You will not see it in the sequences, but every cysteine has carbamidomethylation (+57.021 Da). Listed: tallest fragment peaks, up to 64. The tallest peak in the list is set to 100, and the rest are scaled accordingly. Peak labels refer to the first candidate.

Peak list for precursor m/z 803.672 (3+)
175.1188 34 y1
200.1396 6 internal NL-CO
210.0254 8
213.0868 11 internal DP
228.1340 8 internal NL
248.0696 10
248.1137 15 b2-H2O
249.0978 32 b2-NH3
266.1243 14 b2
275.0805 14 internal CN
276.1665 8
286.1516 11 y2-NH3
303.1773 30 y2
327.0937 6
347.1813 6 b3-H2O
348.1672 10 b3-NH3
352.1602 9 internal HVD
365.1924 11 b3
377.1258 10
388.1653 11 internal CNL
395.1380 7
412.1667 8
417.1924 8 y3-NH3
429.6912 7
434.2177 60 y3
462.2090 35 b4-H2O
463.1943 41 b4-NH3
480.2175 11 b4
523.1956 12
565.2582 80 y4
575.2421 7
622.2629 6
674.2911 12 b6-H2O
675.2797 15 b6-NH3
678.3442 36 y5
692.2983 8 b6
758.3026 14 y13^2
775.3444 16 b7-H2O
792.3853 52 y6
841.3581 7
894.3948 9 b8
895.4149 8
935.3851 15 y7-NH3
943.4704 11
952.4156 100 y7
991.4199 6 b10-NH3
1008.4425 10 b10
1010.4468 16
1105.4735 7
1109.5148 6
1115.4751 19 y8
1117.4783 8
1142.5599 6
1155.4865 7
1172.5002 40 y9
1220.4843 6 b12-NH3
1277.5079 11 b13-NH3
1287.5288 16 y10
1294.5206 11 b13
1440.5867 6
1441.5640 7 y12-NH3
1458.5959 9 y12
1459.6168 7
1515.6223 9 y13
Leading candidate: QHVDPDTTGGNDGYCNLMMQR (0.99)
PTMs: only the fixed ones; Calculated mass: 2407.9944 Da; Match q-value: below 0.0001; Observed mass: 2407.994 Da

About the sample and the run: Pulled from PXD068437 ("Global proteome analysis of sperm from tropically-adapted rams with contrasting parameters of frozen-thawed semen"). The sample derives from Ovis aries. Washed sperm lysed in urea buffer, acetone-precipitated, reduced with DTT, alkylated with iodoacetamide, trypsin digested, C18 desalted; nano-UHPLC C18 with 170 min gradient, Q Exactive Plus, positive-mode DDA top-20 HCD, technical duplicates. Recorded for this sample: strain: hair sheep. Digestion of the proteins employed trypsin. Spectrometer: Q Exactive Plus.